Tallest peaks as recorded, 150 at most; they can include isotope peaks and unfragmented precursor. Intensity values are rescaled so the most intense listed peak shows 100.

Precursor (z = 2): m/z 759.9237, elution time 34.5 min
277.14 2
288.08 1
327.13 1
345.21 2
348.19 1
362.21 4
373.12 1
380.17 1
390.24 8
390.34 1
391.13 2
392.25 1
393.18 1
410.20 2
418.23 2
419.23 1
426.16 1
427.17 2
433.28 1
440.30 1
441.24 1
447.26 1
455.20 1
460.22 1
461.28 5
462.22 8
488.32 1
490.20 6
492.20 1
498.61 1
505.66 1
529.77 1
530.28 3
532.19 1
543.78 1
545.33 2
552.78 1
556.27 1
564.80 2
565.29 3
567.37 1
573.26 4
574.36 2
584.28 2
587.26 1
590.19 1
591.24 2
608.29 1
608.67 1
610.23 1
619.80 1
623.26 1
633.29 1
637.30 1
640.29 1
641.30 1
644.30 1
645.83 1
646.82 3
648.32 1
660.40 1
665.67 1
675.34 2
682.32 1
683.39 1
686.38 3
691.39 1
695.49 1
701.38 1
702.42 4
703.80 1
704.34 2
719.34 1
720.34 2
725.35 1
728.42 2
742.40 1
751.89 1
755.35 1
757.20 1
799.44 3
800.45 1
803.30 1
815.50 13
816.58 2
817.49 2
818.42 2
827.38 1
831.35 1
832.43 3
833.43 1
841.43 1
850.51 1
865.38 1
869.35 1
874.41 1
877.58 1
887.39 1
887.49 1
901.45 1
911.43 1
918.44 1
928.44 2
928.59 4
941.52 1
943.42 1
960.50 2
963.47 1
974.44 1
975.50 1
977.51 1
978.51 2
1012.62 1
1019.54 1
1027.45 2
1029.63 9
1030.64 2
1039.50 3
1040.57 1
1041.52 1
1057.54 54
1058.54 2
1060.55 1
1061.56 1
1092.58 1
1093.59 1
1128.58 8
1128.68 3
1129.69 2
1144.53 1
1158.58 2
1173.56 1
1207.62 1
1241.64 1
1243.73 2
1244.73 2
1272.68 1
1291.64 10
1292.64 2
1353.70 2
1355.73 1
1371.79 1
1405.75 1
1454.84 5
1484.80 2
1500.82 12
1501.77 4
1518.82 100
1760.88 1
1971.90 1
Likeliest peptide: M[Oxidation]QDVTILQLVSAGK
Reliability: very likely
Lower-ranked matches: none found
Elemental formula: C65H115N17O22S; Calculated mass: 1517.8123 Da; Precursor error: +13.5 ppm; Explained intensity: 16%; Backbone bonds with an ion: 10 of 13; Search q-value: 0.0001; Order not fixed by the main ion series: S11-K14
Peak identities: 327.13 b3-CH4SO, 362.21 y4, 373.12 b3-H2O, 391.13 b3, 461.28 y5, 490.20 b4, 574.36 y6, 591.24 b5, 702.42 y7, 704.34 b6, 815.50 y8, 928.44 b8-NH3, 928.59 y9, 1012.62 y10-NH3, 1029.63 y10, 1030.64 y10 13C, 1041.52 b9-NH3, 1128.68 y11, 1129.69 y11 13C, 1243.73 y12, 1244.73 y12 13C, 1371.79 y13

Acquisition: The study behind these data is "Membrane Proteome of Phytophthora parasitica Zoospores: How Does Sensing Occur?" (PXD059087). The biological material was derived from Phytophthora nicotianae. Experimental condition: material: zoospore flagella membrane fraction; time: zoospore stage; medium: V8 liquid medium, then 2% water agar for 7 days, zoospores released in water; extract: membrane-enriched (Mem-PER), SDS-PAGE gel band in-gel tryptic digest. Enzyme used for proteolysis: trypsin. Mass spectrometer used: timsTOF Pro.